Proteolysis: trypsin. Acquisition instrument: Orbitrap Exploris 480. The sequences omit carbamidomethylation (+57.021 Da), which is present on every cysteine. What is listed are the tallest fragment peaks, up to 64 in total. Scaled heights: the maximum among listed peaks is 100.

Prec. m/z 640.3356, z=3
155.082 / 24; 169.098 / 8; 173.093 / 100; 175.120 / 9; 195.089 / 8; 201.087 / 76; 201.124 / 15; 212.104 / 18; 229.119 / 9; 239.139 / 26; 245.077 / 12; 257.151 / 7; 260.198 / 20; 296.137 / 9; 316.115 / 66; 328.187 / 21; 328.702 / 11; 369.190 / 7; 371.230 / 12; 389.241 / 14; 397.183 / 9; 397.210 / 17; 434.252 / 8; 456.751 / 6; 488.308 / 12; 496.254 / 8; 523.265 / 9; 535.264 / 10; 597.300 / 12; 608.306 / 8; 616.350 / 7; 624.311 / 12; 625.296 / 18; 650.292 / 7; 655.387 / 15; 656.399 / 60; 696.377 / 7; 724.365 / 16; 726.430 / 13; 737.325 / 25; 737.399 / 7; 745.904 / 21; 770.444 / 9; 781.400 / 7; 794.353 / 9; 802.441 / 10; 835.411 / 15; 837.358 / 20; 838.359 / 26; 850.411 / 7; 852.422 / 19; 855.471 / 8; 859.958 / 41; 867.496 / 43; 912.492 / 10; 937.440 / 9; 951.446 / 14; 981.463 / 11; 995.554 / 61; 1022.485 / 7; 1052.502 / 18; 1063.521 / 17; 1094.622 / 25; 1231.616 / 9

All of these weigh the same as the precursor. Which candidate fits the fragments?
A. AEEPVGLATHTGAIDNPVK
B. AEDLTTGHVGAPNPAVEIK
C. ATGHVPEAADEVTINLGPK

It's B: AEDLTTGHVGAPNPAVEIK. Looking at matched b and y ions, we get 2 for A, 18 for B and 1 for C.

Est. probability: 99%
Fragment ions:
m/z 173.093: a2
m/z 201.087: b2
m/z 316.115: b3
m/z 995.554: y10
m/z 656.399: y6
m/z 867.496: y8
m/z 859.958: y17++
m/z 1094.622: y11
m/z 745.904: y15++
m/z 260.198: y2
m/z 1052.502: b11
m/z 212.104: PN internal
m/z 397.210: PAVE internal
m/z 201.124: DL-CO internal
m/z 389.241: y3
m/z 371.230: y3-H2O
m/z 488.308: y4
m/z 245.077: ED internal
m/z 981.463: b10
m/z 328.702: y6++
m/z 802.441: y16++
m/z 229.119: DL internal
m/z 296.137: TGH internal
m/z 397.183: TTGH internal
m/z 770.444: y7
m/z 608.306: PNPAVE internal
m/z 434.252: y8++
m/z 169.098: AP internal
m/z 195.089: GH internal
m/z 616.350: y12++